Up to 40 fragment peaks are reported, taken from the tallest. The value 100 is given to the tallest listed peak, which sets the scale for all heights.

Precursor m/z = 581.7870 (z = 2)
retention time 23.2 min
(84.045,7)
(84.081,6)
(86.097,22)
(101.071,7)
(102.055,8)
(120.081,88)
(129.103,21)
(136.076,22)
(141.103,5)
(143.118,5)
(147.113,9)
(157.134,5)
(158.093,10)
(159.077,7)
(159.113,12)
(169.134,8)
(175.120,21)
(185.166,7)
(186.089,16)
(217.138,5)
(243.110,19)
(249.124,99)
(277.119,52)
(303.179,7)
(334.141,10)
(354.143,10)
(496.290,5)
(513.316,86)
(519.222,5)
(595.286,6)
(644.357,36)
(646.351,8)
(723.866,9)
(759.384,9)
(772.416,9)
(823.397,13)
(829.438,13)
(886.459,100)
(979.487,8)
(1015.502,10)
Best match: FEGGQMPLQR (confident)
PTMs: none
Calculated mass: 1161.5601 Da
Mass error: -0.5 ppm
Order taken from the database: P7-L8
Peaks accounted for: immonium E-H2O at 84.045 | immonium L/I at 86.097 | immonium Q at 101.071 | immonium E at 102.055 | immonium F at 120.081 | y1-NH3 at 158.093 | y1 at 175.120 | internal GQ at 186.089 | internal GGQ at 243.110 | a2 at 249.124 | b2 at 277.119 | y2 at 303.179 | b3 at 334.141 | y4-NH3 at 496.290 | y4 at 513.316 | b5 at 519.222 | y5 at 644.357 | y6 at 772.416 | y7 at 829.438 | y8 at 886.459 | y9 at 1015.502

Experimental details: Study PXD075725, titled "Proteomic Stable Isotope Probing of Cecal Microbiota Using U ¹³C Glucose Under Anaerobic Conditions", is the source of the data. Recorded for this sample: organism: mouse cecal microbiota; treatment: 100% U-13C glucose labelling; medium: deoxygenated M9 medium with 0.3 g/L sodium thioglycolate; setting: anaerobic incubation. The protein sample was treated with trypsin for digestion. For these measurements the instrument was Orbitrap Fusion Lumos and fragmentation was done by HCD.